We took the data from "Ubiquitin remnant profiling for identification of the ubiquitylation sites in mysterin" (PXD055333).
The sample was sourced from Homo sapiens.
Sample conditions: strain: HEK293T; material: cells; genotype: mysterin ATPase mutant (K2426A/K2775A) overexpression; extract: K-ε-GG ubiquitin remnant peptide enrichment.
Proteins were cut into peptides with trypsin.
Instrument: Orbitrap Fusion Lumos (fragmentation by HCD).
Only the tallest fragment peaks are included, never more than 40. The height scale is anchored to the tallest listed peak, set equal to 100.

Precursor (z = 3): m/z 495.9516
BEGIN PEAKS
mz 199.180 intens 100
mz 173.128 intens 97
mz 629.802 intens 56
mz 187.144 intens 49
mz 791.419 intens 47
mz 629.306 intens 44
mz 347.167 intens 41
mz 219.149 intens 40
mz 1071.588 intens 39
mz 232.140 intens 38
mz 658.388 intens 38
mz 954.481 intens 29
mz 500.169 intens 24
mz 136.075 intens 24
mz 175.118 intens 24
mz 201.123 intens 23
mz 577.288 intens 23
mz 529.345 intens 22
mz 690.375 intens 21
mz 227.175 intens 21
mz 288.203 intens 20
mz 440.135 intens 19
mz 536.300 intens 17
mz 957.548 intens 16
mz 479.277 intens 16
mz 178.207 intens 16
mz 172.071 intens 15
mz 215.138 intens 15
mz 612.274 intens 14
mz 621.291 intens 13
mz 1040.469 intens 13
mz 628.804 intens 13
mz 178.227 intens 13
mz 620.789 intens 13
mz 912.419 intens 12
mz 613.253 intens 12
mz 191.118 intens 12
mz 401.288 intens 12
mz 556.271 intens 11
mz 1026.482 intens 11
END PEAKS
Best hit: SLTINGK[GG]EQLLR, very strong
Formula: C63H112N20O21
Matched intensity: 30%
Neutral mass: 1484.833 Da
Order not fixed by the main ion series: S1-L2, T3-I4, G6-K7
Interpreted peaks: 173.13 = a2, 175.12 = y1, 201.12 = b2, 288.20 = y2, 401.29 = y3, 479.28 = y7++, 529.35 = y4, 536.30 = y8++, 658.39 = y5, 957.55 = y7, 1071.59 = y8